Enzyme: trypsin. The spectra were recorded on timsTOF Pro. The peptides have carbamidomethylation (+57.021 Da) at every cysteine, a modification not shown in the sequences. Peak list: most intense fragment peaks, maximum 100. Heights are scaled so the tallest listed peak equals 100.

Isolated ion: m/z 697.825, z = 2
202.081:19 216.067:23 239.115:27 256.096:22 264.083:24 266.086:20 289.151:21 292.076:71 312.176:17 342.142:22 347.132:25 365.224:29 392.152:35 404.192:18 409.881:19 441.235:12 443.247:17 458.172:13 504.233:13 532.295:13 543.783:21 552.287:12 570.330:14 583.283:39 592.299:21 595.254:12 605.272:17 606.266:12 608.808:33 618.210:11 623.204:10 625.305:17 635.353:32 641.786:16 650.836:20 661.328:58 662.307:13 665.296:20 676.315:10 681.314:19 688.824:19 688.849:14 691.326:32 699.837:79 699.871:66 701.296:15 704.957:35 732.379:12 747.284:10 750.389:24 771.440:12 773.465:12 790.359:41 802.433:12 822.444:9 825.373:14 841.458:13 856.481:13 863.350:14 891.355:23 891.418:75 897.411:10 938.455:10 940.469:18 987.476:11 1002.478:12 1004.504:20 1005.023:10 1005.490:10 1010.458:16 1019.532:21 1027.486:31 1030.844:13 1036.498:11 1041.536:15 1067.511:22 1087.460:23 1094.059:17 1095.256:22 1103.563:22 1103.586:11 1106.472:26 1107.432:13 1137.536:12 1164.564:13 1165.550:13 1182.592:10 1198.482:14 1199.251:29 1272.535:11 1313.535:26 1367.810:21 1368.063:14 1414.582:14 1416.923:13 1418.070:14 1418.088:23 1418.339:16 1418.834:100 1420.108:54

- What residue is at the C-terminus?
  The residue is arginine (R).

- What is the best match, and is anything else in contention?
  CMVLTEEKDNR 0.99

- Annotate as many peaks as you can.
  a2 264.083
b2 292.076
y3 404.192
internal VLTE 443.247
b4 504.233
y9-NH3^2+ 543.783
y9^2+ 552.287
b5 605.272
y10-H2O^2+ 608.808
y5 661.328
prec-H2O^2+ 688.824
y6 790.359
b7 863.350
y7 891.418
y8-NH3 987.476
y8 1004.504
y9 1103.563
b9 1106.472

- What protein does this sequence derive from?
  Integrator complex subunit 12 (XAT740_LOCUS37105, A0A815PVY2, Adineta ricciae), residues 168 to 178 (not unique: other genes encoding it, 2).

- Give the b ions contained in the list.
  b2, b4, b5, b7 and b9.

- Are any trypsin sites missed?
  The enzyme failed to cut after K8, giving a count of 1.

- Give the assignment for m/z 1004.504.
  Peak m/z 1004.504 -> y8: the last 8 residues (LTEEKDNR), charge 1+.